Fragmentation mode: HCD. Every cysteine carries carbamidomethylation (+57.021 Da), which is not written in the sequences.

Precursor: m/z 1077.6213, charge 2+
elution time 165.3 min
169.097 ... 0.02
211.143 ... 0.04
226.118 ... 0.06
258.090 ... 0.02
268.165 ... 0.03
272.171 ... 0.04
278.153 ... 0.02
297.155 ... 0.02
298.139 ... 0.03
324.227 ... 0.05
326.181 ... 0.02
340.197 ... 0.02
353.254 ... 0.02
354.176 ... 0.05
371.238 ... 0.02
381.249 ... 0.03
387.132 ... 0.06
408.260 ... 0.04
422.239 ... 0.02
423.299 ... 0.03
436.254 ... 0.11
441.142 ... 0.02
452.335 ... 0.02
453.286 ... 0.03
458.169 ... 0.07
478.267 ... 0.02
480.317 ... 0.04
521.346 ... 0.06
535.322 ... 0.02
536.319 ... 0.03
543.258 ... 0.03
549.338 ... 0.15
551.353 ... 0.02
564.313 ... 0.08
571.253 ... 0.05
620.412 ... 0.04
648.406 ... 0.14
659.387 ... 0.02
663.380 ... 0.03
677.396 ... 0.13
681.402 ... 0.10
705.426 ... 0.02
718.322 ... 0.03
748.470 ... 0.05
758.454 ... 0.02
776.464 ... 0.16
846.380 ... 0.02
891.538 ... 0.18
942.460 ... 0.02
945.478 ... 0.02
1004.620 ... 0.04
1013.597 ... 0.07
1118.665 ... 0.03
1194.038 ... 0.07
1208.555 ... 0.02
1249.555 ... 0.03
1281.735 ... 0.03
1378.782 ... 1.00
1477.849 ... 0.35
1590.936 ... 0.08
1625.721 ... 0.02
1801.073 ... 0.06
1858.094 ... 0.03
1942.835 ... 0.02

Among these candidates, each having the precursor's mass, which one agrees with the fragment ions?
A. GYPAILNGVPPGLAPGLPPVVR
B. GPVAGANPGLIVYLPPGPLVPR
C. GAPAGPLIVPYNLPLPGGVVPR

C
The counts of b and y ions that match are 0 for A, 2 for B and 19 for C.

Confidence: very strong, 99%
What each peak is: {"272.171": "y2", "371.238": "y3", "681.402": "y7", "891.538": "y9", "1004.620": "y10", "1118.665": "y11", "1281.735": "y12", "1378.782": "y13", "1477.849": "y14", "1590.936": "y15", "1801.073": "y17", "1858.094": "y18", "1013.597": "y20++", "226.118": "b3", "297.155": "b4", "354.176": "b5", "564.313": "b7", "677.396": "b8", "776.464": "b9", "659.387": "b8-H2O", "758.454": "b9-H2O", "326.181": "a5", "536.319": "a7", "748.470": "a9", "169.097": "int(AP)", "211.143": "int(PL)", "268.165": "int(GPL)", "324.227": "int(PLI)", "381.249": "int(GPLI)", "422.239": "int(PLPGG)", "423.299": "int(PLIV)", "436.254": "int(PAGPL)", "549.338": "int(PAGPLI)"}